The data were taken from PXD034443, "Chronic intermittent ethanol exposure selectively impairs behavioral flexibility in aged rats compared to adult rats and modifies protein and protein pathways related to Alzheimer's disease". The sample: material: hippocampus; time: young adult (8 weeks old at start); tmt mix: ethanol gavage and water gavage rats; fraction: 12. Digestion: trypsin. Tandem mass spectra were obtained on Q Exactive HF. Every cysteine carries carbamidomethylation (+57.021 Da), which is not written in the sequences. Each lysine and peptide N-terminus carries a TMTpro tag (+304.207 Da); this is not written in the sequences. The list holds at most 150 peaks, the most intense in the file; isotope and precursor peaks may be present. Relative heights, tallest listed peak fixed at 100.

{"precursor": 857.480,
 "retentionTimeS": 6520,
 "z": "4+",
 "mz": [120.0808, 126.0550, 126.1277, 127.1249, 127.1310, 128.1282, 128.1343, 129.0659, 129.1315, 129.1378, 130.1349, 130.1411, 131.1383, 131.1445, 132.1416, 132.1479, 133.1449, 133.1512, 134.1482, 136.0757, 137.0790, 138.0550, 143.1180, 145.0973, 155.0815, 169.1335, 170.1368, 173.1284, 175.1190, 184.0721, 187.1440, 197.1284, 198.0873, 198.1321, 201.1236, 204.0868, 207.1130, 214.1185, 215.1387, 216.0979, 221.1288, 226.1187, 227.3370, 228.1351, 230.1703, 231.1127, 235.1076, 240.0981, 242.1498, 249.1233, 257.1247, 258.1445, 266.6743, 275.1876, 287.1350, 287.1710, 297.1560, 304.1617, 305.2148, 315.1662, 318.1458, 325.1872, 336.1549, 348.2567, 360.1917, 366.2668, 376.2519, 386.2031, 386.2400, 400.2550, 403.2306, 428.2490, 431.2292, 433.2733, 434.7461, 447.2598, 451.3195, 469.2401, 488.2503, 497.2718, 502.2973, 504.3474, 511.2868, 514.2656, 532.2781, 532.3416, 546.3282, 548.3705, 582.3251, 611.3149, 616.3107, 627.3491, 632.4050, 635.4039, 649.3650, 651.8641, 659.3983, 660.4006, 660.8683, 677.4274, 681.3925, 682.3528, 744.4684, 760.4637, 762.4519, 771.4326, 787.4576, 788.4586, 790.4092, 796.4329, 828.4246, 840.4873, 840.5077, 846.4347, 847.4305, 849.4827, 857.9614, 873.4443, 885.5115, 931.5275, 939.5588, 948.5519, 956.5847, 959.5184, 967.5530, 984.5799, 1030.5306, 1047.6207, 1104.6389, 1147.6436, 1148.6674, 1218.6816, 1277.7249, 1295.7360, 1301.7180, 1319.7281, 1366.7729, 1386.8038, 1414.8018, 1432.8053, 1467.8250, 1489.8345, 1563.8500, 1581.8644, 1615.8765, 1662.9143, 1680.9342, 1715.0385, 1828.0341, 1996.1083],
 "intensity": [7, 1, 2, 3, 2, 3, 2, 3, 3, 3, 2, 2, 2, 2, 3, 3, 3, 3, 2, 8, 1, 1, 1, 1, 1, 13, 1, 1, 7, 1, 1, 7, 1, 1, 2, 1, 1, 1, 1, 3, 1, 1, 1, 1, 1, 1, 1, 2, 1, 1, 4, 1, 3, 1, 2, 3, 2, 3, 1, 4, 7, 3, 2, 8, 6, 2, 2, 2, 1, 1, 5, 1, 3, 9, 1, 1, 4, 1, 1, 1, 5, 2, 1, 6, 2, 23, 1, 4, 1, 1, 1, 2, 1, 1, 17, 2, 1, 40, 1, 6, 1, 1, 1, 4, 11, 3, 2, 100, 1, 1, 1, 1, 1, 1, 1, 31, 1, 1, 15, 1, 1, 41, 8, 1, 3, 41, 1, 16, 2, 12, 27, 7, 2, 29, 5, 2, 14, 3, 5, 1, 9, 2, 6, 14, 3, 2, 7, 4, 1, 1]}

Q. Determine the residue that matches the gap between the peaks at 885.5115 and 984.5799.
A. The gap is 99.0684, which matches valine (V), residue mass 99.0684.

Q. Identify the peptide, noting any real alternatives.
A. AGVQQPVYATIGSGIVNTAFTVVSLFVVER (0.99)

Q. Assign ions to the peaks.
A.
175.1190 → y1 +R
304.1617 → y2 +E
403.2306 → y3 +V
502.2973 → y4 +V
649.3650 → y5 +F
325.1872 → y5++
762.4519 → y6 +L
849.4827 → y7 +S
948.5519 → y8 +V
1047.6207 → y9 +V
1148.6674 → y10 +T
1295.7360 → y11 +F
1366.7729 → y12 +A
1467.8250 → y13 +T
1581.8644 → y14 +N
1680.9342 → y15 +V
376.2519 → b1 +A
433.2733 → b2 +G
532.3416 → b3 +V
660.4006 → b4 +Q
788.4586 → b5 +Q
885.5115 → b6 +P
984.5799 → b7 +V
1147.6436 → b8 +Y
1218.6816 → b9 +A
1319.7281 → b10 +T
1432.8053 → b11 +I
1489.8345 → b12 +G
287.1350 → y2-NH3
386.2031 → y3-NH3
931.5275 → y8-NH3
1277.7249 → y11-H2O
1563.8500 → y14-H2O
1662.9143 → y15-H2O
771.4326 → b5-NH3
967.5530 → b7-NH3
1301.7180 → b10-H2O
1414.8018 → b11-H2O
1615.8765 → b14-H2O
1828.0341 → b16-H2O
348.2567 → a1
504.3474 → a3
632.4050 → a4
760.4637 → a5
956.5847 → a7
169.1335 → internal PV-CO
173.1284 → internal TV-CO
187.1440 → internal TI-CO
197.1284 → internal PV
198.0873 → internal NT-H2O
201.1236 → internal TV
207.1130 → internal YA-CO
214.1185 → internal VN
215.1387 → internal TI
216.0979 → internal NT
221.1288 → internal FT-CO
226.1187 → internal QP
228.1351 → internal VQ
231.1127 → internal FT-H2O
235.1076 → internal YA
249.1233 → internal FT
257.1247 → internal QQ
258.1445 → internal IGS
297.1560 → internal VNT-H2O
315.1662 → internal VNT
318.1458 → internal YAT-H2O
336.1549 → internal YAT
360.1917 → internal PVY
428.2490 → internal IVNT
431.2292 → internal PVYA
447.2598 → internal FTVV
488.2503 → internal QPVY
532.2781 → internal PVYAT
120.0808 → immonium F
136.0757 → immonium Y
305.2148 → intact tag
126.1277 → tag reporter
127.1249 → tag reporter
127.1310 → tag reporter
128.1282 → tag reporter
128.1343 → tag reporter
129.1315 → tag reporter
129.1378 → tag reporter
130.1349 → tag reporter
130.1411 → tag reporter
131.1383 → tag reporter
131.1445 → tag reporter
132.1416 → tag reporter
132.1479 → tag reporter
133.1449 → tag reporter
133.1512 → tag reporter
134.1482 → tag reporter
137.0790 → immonium Y isotope
170.1368 → internal PV-CO isotope
198.1321 → internal PV isotope

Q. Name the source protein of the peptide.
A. Solute carrier family 2, facilitated glucose transporter member 1 (Slc2a1, P11167), residues 301 to 330.

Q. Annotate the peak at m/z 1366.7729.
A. The peak at m/z 1366.7729 is assigned to y12, which represents the last 12 residues (AFTVVSLFVVER), charge 1+.

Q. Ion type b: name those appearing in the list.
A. b1, b2, b3, b4, b5, b6, b7, b8, b9, b10, b11 and b12.